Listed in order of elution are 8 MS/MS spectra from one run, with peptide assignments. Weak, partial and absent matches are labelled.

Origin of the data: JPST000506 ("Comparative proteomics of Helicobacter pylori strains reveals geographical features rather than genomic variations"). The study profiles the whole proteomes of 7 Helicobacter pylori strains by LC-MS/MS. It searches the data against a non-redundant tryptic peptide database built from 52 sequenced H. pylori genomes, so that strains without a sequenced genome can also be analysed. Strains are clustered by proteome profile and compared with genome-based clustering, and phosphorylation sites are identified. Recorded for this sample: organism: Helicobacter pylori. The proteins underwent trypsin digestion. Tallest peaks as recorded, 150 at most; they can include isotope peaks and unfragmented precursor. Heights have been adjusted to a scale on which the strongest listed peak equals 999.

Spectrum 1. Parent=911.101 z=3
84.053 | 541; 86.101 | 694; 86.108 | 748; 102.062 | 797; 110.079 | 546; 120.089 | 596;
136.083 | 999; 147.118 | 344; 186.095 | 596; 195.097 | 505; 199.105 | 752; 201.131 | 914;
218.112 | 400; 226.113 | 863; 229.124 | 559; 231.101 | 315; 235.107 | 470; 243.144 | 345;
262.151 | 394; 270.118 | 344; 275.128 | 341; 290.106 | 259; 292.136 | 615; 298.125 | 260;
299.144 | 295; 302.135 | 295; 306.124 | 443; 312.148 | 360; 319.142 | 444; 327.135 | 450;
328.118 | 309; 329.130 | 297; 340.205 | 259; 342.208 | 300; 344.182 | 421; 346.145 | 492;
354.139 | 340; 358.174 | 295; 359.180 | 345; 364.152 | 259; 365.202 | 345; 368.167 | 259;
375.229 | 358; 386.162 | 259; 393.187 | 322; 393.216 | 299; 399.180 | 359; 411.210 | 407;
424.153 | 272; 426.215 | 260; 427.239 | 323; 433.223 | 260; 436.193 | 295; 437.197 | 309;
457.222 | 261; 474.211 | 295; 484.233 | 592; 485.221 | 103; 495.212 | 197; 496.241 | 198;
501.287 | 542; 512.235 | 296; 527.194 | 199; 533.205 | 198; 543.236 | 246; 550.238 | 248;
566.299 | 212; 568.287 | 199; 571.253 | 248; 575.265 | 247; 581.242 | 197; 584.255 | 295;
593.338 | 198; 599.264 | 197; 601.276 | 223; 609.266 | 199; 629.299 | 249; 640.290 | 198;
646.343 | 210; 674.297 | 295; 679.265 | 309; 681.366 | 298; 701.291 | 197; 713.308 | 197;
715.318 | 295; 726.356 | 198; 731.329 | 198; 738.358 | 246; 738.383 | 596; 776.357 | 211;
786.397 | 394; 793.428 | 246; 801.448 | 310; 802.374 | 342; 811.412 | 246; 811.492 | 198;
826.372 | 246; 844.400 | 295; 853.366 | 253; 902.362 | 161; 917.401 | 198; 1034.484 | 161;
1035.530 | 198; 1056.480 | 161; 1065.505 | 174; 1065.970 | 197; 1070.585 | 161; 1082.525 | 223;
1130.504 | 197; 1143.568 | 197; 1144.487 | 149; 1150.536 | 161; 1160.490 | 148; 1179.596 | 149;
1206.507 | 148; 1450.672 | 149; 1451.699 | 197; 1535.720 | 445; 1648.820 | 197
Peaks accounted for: none
Sequence: none found

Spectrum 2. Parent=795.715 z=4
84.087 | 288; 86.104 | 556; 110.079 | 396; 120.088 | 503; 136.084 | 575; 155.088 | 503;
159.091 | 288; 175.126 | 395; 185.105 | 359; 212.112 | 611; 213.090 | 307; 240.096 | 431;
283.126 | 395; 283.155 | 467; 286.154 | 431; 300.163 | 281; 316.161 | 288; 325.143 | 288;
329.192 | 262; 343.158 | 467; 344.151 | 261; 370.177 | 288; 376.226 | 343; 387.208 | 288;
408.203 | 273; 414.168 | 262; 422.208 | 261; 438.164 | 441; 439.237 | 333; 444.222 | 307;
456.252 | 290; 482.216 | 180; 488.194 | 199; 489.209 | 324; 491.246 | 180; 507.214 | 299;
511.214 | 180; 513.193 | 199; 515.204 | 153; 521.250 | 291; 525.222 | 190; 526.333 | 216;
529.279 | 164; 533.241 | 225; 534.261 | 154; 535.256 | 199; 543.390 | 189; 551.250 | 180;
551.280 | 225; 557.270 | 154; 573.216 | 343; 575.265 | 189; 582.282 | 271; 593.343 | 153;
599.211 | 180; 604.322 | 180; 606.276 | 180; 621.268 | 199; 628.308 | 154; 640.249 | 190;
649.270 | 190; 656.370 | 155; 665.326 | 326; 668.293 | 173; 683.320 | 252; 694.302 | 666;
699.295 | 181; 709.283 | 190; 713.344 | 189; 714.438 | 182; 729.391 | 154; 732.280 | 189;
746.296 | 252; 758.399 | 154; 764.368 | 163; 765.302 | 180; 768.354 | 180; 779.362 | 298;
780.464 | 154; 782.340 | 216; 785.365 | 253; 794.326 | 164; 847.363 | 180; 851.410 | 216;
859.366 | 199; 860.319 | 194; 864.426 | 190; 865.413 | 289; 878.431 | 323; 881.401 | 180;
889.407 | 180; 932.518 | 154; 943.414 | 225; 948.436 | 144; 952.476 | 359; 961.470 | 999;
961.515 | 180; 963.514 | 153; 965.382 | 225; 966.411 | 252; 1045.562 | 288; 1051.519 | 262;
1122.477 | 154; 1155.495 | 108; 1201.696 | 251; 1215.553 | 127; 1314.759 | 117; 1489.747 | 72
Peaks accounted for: none
Sequence: no peptide assigned

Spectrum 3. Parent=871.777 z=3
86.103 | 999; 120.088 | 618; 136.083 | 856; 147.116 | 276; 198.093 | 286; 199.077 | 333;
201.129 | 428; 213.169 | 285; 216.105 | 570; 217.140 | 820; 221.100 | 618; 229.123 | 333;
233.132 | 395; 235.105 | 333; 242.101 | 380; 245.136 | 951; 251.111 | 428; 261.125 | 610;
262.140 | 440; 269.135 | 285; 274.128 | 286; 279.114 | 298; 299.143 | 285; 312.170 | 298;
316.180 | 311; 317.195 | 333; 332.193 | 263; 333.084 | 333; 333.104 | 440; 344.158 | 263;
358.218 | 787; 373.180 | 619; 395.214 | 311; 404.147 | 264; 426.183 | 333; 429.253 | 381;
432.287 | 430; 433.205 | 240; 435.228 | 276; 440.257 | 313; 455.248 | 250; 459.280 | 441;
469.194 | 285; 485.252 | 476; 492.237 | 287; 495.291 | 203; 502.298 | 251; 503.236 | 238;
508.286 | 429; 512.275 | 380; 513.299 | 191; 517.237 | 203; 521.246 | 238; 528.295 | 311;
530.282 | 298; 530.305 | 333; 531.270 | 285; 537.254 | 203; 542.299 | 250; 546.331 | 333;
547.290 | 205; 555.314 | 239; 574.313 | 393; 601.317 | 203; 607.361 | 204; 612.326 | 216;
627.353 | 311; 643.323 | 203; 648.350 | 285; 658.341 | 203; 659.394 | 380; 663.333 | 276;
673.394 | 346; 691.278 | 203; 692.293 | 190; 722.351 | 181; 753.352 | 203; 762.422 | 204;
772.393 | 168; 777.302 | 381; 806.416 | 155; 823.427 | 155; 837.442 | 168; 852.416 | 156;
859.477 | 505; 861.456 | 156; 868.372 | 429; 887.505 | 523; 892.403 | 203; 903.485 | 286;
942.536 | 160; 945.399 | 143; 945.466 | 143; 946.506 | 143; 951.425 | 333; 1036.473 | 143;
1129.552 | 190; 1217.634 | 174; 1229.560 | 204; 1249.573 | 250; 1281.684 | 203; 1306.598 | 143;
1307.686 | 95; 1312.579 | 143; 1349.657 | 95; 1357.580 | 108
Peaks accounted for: y1 at 147.116, y4 at 432.287, y5 at 546.331, y6 at 659.394, y8 at 887.505, y12 at 1307.686, b4 at 459.280, b5 at 530.305, b6 at 627.353, b8 at 903.485, b12 at 1306.598, y5-H2O at 528.295, b5-H2O at 512.275, b7-H2O at 772.393, a5 at 502.298
Sequence: TPFLAPYIAC[Carbamidomethyl]GDYGSLDLLNTALK
Confidence: 90%
Species: Helicobacter pylori; Order not shown by the fragments: T1-L4, Y7-I8, A9-D12, Y13-L16, D17-L18, T21-L23

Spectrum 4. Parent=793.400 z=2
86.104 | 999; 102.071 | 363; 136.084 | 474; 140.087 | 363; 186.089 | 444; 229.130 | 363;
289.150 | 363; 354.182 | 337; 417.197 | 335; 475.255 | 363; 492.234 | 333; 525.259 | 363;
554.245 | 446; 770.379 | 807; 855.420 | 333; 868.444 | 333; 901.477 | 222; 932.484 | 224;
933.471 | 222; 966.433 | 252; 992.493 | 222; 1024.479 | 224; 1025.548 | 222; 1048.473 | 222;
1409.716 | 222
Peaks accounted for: none
Sequence: not identified

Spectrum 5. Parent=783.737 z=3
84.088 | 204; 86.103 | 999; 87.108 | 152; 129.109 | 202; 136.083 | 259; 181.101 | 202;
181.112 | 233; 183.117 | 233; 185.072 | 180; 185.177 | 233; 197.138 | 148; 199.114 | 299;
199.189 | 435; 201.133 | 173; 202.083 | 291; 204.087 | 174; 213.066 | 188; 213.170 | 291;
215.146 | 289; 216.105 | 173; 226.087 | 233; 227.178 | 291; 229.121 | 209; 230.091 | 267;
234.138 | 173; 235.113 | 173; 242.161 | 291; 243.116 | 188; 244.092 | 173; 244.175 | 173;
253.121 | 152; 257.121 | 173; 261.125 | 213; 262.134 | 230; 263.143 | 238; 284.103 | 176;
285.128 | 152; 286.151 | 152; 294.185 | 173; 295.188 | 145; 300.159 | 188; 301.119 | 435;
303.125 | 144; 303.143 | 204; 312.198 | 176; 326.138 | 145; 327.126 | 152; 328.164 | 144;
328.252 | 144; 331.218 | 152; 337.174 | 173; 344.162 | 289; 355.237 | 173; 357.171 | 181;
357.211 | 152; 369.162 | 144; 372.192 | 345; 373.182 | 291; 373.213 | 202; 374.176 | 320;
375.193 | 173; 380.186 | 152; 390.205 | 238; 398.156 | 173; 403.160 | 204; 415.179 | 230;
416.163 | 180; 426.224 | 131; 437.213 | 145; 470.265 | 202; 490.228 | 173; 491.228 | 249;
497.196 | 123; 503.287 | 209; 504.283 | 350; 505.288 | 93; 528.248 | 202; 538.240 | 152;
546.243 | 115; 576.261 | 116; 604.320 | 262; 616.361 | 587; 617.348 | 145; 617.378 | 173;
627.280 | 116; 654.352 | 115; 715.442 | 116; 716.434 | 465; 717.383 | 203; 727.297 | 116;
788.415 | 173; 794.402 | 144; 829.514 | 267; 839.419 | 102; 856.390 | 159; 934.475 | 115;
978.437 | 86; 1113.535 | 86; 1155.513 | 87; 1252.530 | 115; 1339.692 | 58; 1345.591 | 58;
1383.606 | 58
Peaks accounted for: none
Sequence: unassigned

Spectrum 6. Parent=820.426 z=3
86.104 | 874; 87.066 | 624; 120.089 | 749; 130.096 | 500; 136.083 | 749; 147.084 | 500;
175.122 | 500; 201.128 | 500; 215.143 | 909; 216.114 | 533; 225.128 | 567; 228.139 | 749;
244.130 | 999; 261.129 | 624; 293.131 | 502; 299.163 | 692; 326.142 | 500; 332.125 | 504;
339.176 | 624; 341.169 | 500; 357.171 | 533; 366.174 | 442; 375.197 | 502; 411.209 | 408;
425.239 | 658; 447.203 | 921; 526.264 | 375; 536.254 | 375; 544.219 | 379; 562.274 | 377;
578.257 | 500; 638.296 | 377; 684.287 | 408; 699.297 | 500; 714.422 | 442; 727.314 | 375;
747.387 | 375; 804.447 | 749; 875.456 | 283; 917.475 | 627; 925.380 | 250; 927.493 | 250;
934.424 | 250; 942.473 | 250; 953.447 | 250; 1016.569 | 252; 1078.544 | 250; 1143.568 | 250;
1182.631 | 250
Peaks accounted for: none
Sequence: no confident match

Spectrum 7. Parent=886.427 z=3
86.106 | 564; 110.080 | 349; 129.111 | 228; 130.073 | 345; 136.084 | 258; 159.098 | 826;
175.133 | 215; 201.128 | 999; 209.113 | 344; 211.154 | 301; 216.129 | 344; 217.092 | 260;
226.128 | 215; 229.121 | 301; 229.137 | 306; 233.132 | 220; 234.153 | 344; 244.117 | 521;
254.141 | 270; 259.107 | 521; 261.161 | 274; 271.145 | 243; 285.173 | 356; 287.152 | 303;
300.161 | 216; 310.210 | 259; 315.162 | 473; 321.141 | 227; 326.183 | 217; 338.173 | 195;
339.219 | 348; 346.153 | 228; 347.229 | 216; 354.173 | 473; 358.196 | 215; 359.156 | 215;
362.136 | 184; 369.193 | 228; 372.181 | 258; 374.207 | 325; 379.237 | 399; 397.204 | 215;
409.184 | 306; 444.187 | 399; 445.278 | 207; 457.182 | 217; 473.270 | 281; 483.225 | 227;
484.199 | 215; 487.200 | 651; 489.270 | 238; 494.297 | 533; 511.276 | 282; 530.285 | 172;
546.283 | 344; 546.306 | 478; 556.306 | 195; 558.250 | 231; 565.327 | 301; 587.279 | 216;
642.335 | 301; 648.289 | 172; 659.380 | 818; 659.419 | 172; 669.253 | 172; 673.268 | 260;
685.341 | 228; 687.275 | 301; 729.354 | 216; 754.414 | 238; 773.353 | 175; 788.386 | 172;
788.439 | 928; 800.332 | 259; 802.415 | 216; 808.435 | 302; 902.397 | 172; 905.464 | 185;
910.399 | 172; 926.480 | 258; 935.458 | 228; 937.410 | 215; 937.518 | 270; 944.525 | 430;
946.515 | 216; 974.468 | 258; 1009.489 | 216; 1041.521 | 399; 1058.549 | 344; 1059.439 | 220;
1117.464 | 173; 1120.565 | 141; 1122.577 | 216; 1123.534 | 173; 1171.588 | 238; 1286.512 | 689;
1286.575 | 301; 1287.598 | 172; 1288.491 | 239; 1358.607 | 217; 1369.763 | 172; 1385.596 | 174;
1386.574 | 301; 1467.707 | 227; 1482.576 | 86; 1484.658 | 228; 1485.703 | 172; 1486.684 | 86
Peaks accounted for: y4 at 546.306, y5 at 659.380, y6 at 788.439, y20(2+) at 1122.577, b3 at 300.161, b6 at 642.335, b14 at 1467.707, y10-NH3(2+) at 587.279, y16-H2O(2+) at 905.464
Sequence: DALNDLTSAELNPLSSDLELENKR
Confidence: 90%
Order not shown by the fragments: D1-L3, D5-L6, T7-L14, S15-L18, E21-R24
Likely also present: YPIVSIEDGLSEDDWEGWAFLSK, 3+, precursor 886.09. Ions: y3 at 347.229, b3 at 374.207, y4 at 494.297, y7 at 808.435

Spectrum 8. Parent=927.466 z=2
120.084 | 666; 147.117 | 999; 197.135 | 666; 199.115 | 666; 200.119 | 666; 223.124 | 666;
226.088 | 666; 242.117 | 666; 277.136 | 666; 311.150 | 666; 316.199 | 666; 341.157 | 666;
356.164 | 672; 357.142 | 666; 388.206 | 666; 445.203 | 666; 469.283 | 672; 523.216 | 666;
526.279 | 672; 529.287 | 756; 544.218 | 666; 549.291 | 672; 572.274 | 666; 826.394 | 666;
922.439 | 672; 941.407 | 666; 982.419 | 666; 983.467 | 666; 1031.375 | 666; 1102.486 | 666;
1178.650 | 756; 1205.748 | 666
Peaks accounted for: none
Sequence: none found